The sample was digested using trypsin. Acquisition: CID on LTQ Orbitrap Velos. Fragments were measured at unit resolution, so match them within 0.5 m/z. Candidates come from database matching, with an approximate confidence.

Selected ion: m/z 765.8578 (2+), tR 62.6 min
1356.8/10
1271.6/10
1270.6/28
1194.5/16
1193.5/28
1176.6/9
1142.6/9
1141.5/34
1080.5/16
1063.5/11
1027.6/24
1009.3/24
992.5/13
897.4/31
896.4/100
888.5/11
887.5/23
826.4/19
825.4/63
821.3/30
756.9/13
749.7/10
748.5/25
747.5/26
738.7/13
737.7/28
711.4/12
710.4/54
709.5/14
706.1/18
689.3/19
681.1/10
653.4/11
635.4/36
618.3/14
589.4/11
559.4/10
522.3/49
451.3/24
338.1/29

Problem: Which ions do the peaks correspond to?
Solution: y2 = 338.1 | y3 = 451.3 | y4 = 522.3 | y5 = 653.4 | y6 = 710.4 | y7 = 825.4 | y8 = 896.4 | y9 = 1027.6 | y10 = 1141.5 | y11 = 1270.6 | y12++ = 709.5 | b7 = 821.3 | b10 = 1080.5 | b11 = 1193.5 | b5-NH3 = 618.3 | b6-NH3 = 689.3 | b10-NH3 = 1063.5 | b11-NH3 = 1176.6 | b5 or y5-H2O = 635.4 | parent-H2O++ = 756.9 | y6 isotope = 711.4 | y7 isotope = 826.4 | y8 isotope = 897.4 | y10 isotope = 1142.6 | b11 isotope = 1194.5 | y11 isotope = 1271.6

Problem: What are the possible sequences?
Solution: LFENMADGMAIYR [99%]

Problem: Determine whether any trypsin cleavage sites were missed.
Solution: No.

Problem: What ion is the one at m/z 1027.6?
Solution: The m/z 1027.6 peak is y9, meaning the last 9 residues (MADGMAIYR), charge 1+.

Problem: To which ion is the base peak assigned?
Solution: m/z: 896.4 | Ion: y8 | Description: the last 8 residues (ADGMAIYR), charge 1+